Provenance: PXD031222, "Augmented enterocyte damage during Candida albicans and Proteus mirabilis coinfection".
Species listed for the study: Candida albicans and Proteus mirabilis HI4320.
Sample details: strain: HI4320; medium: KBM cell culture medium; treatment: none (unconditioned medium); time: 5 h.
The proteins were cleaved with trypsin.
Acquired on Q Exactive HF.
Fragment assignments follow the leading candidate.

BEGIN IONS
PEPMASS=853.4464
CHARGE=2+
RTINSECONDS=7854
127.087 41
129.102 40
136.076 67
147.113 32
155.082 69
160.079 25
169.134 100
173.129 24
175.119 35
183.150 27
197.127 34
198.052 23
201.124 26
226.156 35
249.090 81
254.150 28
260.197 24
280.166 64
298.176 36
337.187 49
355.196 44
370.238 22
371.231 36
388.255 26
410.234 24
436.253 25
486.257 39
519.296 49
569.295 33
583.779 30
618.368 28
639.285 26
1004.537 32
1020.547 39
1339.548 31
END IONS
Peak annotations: 129.102: y1-H2O, 147.113: y1, 249.090: b2, 254.150: internal-GPV, 260.197: y2, 280.166: internal-PVT-H2O, 298.176: internal-PVT, 355.196: internal-TGPV, 371.231: y3-NH3, 388.255: y3, 519.296: y4, 618.368: y5, 1004.537: y9
Peptide call: M(+15.99)TGPVTVGETVVMQIK (90%)
Modified residues: oxidation on M1
Molecular formula: C73H128N18O24S2
Calculated monoisotopic mass: 1704.8790 Da
Explained intensity: 39%
Bonds covered: 7 of 15
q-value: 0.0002
Taxon: Proteus mirabilis
Order not shown by the fragments: M1-T2, G3-V7, G8-V11